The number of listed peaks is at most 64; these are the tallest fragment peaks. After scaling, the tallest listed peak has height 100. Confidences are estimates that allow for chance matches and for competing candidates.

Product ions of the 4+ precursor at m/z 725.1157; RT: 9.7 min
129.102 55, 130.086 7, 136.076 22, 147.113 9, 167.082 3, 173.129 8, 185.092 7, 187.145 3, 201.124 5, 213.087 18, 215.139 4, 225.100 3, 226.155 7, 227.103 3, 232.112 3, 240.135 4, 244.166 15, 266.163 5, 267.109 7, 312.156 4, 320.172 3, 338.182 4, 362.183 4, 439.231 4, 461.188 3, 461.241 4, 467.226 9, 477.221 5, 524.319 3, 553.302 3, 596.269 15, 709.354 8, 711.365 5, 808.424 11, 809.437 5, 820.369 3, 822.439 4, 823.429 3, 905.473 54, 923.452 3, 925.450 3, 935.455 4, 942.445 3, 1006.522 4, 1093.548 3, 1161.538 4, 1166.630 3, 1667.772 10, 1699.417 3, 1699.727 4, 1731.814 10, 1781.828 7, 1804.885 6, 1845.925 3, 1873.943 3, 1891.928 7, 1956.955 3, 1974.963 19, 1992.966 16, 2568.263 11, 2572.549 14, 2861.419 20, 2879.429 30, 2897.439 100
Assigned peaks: y1 +K = 147.11, y5 = 553.30, y7 +SA = 711.37, y8 +P = 808.42, y9 +P = 905.47, y10 +T = 1006.52, y11 +S = 1093.55, y17 = 1731.81, y24 = 2568.26, y26+++ +TV = 923.45, b4 = 467.23, b5 +E = 596.27, b6 +I = 709.35, b7 +L = 822.44, b8 +C = 925.45, b10 +KL = 1166.63, b16 = 1804.89, b17 +S = 1891.93, b18 +T = 1992.97, y1-H2O = 129.10, y1-NH3 = 130.09, b2-H2O = 213.09, b3-H2O = 312.16, b17-H2O = 1873.94, b18-H2O = 1974.96, a4 = 439.23, precursor = 2897.44, internal PS-H2O = 167.08, internal TV-CO = 173.13, internal PS = 185.09, internal TV = 201.12, internal HS = 225.10, internal CK = 232.11, internal HE = 267.11, internal TVH-H2O = 320.17, internal TVH = 338.18, immonium Y = 136.08
Likeliest peptide: [+42.0106]-STVHEILCKLSLEGDHSTPPSAYGSVK
Conf.: high
Theoretical neutral mass: 2896.4277 Da | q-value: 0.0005 | Order not shown by the fragments: T2-V3, K9-L10, S11-H16, S21-A22, Y23-V26

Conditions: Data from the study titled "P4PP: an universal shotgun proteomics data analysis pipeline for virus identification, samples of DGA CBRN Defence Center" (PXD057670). Conditions of this sample: strain: Vero; material: cell culture supernatant; extract: SP3 bead-based trypsin digest. The digest was prepared with trypsin. MS used: Q Exactive.